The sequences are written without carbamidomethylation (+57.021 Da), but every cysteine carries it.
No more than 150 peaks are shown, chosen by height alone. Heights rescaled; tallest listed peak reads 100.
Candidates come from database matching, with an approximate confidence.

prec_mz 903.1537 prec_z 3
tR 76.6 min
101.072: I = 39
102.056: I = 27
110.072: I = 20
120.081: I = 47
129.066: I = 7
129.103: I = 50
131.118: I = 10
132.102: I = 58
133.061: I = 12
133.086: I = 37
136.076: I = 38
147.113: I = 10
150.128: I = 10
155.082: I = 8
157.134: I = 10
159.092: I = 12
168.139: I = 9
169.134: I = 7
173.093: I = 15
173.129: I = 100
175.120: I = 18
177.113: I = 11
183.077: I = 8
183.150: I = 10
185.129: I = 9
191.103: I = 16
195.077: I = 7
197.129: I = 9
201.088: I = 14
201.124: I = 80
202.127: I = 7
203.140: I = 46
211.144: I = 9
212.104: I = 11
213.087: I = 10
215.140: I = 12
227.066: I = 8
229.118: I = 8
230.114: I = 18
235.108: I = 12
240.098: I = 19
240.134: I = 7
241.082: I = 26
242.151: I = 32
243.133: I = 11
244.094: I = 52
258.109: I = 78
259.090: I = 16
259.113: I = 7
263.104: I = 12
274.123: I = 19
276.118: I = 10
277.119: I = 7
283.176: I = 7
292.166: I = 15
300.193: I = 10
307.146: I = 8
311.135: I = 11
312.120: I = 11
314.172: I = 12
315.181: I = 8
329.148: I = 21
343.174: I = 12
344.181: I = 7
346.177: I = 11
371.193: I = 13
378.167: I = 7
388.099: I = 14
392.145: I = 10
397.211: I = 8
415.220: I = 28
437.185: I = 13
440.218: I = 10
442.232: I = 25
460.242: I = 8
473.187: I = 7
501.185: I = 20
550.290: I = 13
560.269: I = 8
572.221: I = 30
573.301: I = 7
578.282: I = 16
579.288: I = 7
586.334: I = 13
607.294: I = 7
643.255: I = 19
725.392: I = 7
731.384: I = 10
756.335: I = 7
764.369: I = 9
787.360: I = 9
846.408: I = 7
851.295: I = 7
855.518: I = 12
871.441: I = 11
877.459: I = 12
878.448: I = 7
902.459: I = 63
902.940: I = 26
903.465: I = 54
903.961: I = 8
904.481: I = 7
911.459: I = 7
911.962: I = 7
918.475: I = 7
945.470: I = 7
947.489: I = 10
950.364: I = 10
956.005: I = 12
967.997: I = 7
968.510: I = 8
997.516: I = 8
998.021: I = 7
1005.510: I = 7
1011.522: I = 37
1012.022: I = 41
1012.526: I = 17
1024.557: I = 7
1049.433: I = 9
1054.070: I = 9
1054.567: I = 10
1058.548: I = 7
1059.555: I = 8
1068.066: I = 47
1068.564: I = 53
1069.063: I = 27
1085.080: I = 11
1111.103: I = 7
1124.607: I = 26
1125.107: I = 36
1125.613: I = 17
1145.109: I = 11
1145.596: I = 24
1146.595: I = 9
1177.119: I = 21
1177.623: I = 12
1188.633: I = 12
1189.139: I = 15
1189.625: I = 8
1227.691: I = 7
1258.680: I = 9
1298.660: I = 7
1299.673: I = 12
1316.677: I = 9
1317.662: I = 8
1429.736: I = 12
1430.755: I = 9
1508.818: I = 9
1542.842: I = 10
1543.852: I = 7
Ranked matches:
1. SIVDYKPNLDLLEQQHQLIQEAL: 99%
Formula: C121H195N31O39
Monoisotopic mass: 2706.4228 Da
Precursor mass error: +6.1 ppm
Protein match: Alpha-actinin-4 (ACTN4, O43707)
Location: 696-718
Termini: one end was not made by the enzyme
Annotated peaks:
* 132.10 = y1 +L
* 203.14 = y2 +A
* 460.24 = y4 +QE
* 725.39 = y12++
* 201.12 = b2 +SI
* 300.19 = b3 +V
* 415.22 = b4 +D
* 578.28 = b5 +Y
* 1145.60 = b10
* 573.30 = b10++
* 1258.68 = b11 +L
* 947.49 = b16++
* 1011.52 = b17++ +Q
* 1068.07 = b18++ +L
* 1124.61 = b19++ +I
* 1188.63 = b20++ +Q
* 185.13 = y2-H2O
* 314.17 = y3-H2O
* 442.23 = y4-H2O
* 397.21 = b4-H2O
* 560.27 = b5-H2O
* 1059.56 = b18-NH3++
* 173.13 = a2
* 550.29 = a5
* 311.14 = int(QEA-H2O)
* 329.15 = int(QEA)
* 371.19 = int(LEQ)
* 378.17 = int(VDY)
* 440.22 = int(PNLD)
* 101.07 = imm Q
* 102.06 = imm E
* 110.07 = imm H
* 136.08 = imm Y
* 202.13 = b2 13C
* 579.29 = b5 13C
* 1012.02 = b17++ 13C
* 1012.53 = b17++ 13C2
* 1068.56 = b18++ 13C
* 1069.06 = b18++ 13C2
* 1125.11 = b19++ 13C
* 1125.61 = b19++ 13C2
* 1146.60 = b10 13C
* 1189.14 = b20++ 13C

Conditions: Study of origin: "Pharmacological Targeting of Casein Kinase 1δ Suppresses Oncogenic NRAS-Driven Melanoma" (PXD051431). This sample is of Homo sapiens origin. Sample details: strain: SK-MEL-103; material: cells; treatment: bait: FLAG-S-NRAS Q61R; extract: tandem affinity purification (anti-FLAG then S-protein). Proteins were cut into peptides with trypsin. Precursors were fragmented using HCD; instrument: Q Exactive.